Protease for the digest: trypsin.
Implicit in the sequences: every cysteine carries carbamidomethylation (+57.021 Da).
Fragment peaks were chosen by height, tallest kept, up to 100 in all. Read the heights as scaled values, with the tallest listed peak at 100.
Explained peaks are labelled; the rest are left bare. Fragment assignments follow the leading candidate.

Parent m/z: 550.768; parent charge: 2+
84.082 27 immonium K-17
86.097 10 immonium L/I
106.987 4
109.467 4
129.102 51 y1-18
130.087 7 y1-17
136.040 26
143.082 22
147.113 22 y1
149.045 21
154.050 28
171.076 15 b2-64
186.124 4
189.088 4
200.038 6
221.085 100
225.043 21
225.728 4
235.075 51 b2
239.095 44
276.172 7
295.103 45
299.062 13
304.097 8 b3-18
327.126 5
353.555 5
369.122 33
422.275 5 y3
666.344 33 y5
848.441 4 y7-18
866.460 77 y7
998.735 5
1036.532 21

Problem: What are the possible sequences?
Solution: SM[Oxidation]SIDEFKK, 99%

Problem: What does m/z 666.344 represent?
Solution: m/z 666.344 is y5: the last 5 residues (DEFKK), charge 1+.